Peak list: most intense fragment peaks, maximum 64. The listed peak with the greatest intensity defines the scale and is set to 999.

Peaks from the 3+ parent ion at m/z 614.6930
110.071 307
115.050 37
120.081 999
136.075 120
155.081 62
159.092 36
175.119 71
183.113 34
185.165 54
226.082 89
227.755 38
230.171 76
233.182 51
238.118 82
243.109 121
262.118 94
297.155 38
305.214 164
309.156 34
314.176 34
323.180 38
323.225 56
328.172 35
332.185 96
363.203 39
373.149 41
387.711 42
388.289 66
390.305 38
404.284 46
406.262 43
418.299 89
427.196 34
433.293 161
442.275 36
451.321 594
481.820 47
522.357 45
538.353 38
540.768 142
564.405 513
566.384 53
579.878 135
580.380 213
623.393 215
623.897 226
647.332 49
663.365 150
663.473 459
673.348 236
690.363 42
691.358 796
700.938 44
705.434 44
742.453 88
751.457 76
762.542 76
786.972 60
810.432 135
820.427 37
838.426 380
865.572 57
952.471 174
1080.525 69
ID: [TMTpro]-TN[Ammonia-loss]STFNQVVLK[TMTpro]
Certainty: moderate
Measured neutral mass: 1841.057 Da
Interpreted peaks:
110.071 307 none
115.050 37 none
120.081 999 Imm-F
136.075 120 none
155.081 62 none
159.092 36 none
175.119 71 none
183.113 34 none
185.165 54 none
226.082 89 none
227.755 38 none
230.171 76 none
233.182 51 none
238.118 82 none
243.109 121 internal NQ
262.118 94 internal FN
297.155 38 none
305.214 164 intact tag
309.156 34 none
314.176 34 none
323.180 38 none
323.225 56 none
328.172 35 none
332.185 96 none
363.203 39 none
373.149 41 none
387.711 42 none
388.289 66 none
390.305 38 none
404.284 46 none
406.262 43 b1
418.299 89 none
427.196 34 none
433.293 161 none
442.275 36 none
451.321 594 y1
481.820 47 none
522.357 45 none
538.353 38 none
540.768 142 none
564.405 513 y2
566.384 53 none
579.878 135 none
580.380 213 none
623.393 215 none
623.897 226 none
647.332 49 none
663.365 150 a4
663.473 459 y3
673.348 236 b4-H2O
690.363 42 none
691.358 796 b4
700.938 44 none
705.434 44 none
742.453 88 none
751.457 76 none
762.542 76 y4
786.972 60 none
810.432 135 a5
820.427 37 none
838.426 380 b5
865.572 57 none
952.471 174 b6
1080.525 69 b7

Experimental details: Organism(s): Homo sapiens. Experimental condition: material: cells. Peptides were generated by digestion with trypsin. These are HCD spectra.